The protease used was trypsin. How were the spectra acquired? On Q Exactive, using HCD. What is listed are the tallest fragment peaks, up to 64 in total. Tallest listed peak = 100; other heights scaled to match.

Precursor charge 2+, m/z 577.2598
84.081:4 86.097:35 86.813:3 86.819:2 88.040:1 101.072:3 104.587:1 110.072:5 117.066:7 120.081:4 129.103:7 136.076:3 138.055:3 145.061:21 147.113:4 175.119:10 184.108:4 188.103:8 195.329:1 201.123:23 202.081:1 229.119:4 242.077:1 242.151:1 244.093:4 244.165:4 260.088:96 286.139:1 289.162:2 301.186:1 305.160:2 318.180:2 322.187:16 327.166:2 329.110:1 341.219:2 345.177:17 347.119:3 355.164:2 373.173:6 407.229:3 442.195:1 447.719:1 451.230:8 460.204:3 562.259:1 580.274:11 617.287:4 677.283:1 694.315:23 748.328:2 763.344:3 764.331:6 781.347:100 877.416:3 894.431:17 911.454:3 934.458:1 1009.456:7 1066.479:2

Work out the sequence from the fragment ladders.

Converting the precursor at m/z 577.2598 (2+) to neutral mass gives 1152.505 Da.

The y-ion series, read from the C-terminus, with a start of 19.018 (water plus a proton):
y1 175.119: +156.101 = R
y2 322.187: +147.068 = F
y3 451.230: +129.043 = E
y4 580.274: +129.044 = E
y5 694.315: +114.041 = N
y6 781.347: +87.032 = S
y7 894.431: +113.084 = L/I
y8 1009.456: +115.025 = D
y9 1066.479: +57.023 = G
MH+ - last y ion: 87.03 = S

Beginning at a proton (1.007), read the b ions from the N-terminus:
b2 145.061: +144.054 = a gap (could be G + S, in either order)
b3 260.088: +115.027 = D
b4 373.173: +113.085 = L/I
b5 460.204: +87.031 = S

The spectrum is assigned to SGDISNEEFR, calculated mass 1152.505 Da. Caveat: nothing in these steps tells L from I.

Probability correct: 99%
Interpreted peaks:
175.119,y1+
322.187,y2+
451.230,y3+
580.274,y4+
694.315,y5+
781.347,y6+
894.431,y7+
447.719,y7++
1009.456,y8+
1066.479,y9+
145.061,b2+
260.088,b3+
373.173,b4+
460.204,b5+
305.160,y2-NH3+
562.259,y4-H2O+
677.283,y5-NH3+
763.344,y6-H2O+
242.077,b3-H2O+
355.164,b4-H2O+
442.195,b5-H2O+
117.066,a2+
345.177,a4+
201.123,IS internal
202.081,SN internal
229.119,DI internal
244.093,NE internal
286.139,GDI internal
86.097,imm(L/I)
88.040,imm(D)
120.081,imm(F)